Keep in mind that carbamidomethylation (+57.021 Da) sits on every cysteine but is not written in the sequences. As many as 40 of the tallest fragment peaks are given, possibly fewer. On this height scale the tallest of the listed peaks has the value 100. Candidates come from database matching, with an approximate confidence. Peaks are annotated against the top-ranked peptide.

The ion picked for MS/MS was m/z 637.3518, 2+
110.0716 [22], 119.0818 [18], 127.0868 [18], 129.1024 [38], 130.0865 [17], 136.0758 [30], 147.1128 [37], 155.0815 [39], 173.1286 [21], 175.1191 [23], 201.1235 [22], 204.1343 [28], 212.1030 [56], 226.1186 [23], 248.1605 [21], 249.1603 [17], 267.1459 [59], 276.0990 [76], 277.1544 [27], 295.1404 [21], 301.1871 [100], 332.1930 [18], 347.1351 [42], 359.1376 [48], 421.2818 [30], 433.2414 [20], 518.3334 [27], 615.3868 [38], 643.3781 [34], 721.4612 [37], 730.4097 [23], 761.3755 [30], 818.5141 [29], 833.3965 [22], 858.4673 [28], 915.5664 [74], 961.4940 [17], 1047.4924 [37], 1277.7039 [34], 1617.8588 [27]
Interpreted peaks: {"a2+": 127.09, "y1-H2O+": 129.10, "y1-NH3+": 130.09, "y1+": 147.11, "b2+": 155.08, "y2+": 204.13, "b3+": 212.10, "b4-CH4SO+": 295.14, "y3+": 301.19, "b4+": 359.14, "PPII internal": 421.28, "PPPII internal": 518.33, "PPPPII internal": 615.39, "y7+": 721.46, "y8+": 818.51, "y9+": 915.57}
Likeliest peptide: GPGM[Oxidation]PPPPIIPGK
Certainty: near certain
PTMs: oxidation on M4; Formula: C59H96N14O15S; Monoisotopic mass: 1272.6900 Da; Precursor mass error: -0.8 ppm; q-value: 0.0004; Neutral mass: 1272.689 Da; Residues the ladder does not order: G1-P2, P7-I10

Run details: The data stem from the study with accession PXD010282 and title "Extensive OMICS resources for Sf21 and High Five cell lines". The study's record names Spodoptera frugiperda and Trichoplusia ni. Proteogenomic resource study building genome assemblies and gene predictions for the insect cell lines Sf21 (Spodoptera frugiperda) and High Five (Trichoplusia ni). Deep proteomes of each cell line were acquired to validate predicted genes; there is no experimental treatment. Conditions of this sample: strain: Sf21; material: cells; extract: tryptic peptides, high pH reversed-phase prefractionated; method: MaxQuant Andromeda peak list, HCD FTMS. Digestion was done with trypsin. Processing: isotope clusters collapsed and converted to charge 1; other peaks left as measured.